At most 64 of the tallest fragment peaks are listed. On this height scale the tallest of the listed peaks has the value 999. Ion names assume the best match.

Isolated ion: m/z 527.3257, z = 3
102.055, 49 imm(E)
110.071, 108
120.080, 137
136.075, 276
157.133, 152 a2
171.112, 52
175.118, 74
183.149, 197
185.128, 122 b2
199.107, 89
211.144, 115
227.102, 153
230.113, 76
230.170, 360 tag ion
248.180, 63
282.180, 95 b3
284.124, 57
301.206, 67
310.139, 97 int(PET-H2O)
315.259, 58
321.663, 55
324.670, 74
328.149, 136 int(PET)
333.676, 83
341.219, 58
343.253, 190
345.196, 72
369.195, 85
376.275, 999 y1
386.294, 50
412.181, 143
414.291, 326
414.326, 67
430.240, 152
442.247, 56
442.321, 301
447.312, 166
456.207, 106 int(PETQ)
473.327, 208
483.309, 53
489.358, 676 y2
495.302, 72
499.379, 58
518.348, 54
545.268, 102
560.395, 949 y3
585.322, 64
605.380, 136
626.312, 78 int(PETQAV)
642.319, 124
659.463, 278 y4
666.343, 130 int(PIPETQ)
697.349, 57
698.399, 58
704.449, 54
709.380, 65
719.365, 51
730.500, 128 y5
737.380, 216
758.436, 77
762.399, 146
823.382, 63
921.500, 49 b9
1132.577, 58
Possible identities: {"LAPIPETQAVAIK(tmt)": "99%"}
Mods: a TMT 6/10/11-plex tag on K13; Molecular formula: C70[13C]4H127N16[15N]O20; Calculated monoisotopic mass: 1578.9548 Da; Precursor mass error: +0.3 ppm; Intensity explained: 46%; Backbone bonds with an ion: 7 of 12; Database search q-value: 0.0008; Protein match: Podocalyxin (PODXL, A0ABI7WQR9); Residues: 419-431; Taxon: Felis catus; Order not fixed by the main ion series: L1-A2, I4-Q8

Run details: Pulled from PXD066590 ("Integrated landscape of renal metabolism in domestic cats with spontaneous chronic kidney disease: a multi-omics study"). Source organism: Felis catus. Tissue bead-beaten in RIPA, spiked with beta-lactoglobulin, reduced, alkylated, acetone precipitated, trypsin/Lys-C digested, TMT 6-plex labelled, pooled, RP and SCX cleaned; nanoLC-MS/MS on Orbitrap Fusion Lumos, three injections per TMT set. Conditions of this sample: material: kidney cortex. Digested with trypsin. Analysis was carried out on Orbitrap Fusion Lumos.